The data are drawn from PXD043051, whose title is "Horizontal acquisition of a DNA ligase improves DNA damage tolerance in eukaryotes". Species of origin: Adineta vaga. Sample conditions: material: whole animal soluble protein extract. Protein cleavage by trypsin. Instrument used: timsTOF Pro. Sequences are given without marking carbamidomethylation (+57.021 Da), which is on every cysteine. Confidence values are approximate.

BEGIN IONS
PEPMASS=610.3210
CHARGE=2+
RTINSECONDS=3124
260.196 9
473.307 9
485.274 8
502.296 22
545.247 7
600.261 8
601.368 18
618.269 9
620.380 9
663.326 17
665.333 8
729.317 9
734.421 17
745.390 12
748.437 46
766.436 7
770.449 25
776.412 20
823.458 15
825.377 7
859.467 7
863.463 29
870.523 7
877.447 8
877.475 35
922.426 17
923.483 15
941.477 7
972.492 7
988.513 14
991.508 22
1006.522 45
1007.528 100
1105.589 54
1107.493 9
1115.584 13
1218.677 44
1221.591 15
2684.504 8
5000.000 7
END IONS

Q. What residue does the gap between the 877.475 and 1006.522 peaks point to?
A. The spacing of 129.047 matches glutamate (E), whose residue mass is 129.043.

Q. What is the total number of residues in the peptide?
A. The peptide has 10 residues.

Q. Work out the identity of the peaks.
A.
y2 +LK 260.196
y4 +NQ 502.296
y5 +V 601.368
y6 +F 748.437
y7 +E 877.475
y8 +E 1006.522
y9 +V 1105.589
y4-NH3 485.274
y7-H2O 859.467
y8-H2O 988.513

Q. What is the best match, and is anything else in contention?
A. NVEEFVNQLK
Posterior probability: 0.99

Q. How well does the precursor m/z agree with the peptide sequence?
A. The theoretical m/z is 610.3195, which gives an error of +2.5 ppm.